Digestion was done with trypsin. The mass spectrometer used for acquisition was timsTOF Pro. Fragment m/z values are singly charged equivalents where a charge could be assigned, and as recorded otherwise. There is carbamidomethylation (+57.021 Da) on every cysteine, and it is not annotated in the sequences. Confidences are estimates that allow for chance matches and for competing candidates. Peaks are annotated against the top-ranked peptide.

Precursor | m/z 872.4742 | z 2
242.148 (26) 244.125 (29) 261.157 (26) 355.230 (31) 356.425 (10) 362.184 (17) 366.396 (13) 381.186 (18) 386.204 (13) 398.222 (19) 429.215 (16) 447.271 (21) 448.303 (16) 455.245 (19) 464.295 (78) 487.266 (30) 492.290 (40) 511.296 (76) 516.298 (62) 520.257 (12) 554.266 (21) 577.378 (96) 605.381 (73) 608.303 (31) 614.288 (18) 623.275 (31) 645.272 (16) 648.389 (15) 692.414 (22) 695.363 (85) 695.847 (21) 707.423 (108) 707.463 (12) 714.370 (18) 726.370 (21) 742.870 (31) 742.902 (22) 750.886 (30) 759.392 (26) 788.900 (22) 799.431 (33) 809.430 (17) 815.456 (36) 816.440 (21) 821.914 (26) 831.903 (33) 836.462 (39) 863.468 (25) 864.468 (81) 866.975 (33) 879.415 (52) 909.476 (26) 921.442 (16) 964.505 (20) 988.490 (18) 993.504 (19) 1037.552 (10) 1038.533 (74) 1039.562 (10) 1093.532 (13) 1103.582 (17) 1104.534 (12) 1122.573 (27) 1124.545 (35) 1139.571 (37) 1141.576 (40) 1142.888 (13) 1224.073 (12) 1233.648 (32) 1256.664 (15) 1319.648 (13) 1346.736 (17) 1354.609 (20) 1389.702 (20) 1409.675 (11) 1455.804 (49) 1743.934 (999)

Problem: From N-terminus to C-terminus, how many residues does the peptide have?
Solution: The peptide is 15 residues long.

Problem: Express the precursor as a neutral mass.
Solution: 1742.934 Da, found by subtracting 1.00728 from the m/z and multiplying the difference by 2.

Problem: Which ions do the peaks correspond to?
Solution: 261.157 y2, 398.222 y3, 511.296 y4, 707.423 y6, 836.462 y7, 1139.571 y10, 1389.702 y12, 695.363 y12++, 759.392 y13++, 355.230 b3, 492.290 b4, 605.381 b5, 692.414 b6, 1233.648 b11, 1346.736 b12, 799.431 b14++, 244.125 y2-NH3, 381.186 y3-NH3, 750.886 y13-NH3++, 863.468 p-H2O++, 1743.934 p, 447.271 int. PVLH

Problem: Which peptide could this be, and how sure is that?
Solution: LIQHISSEEPVLHNK (prob. 0.99)

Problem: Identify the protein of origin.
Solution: L-lactate dehydrogenase (Ldhal6b, Q8BVP2), residues 58 to 72.

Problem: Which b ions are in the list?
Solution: b3, b4, b5, b6, b11, b12 and b14.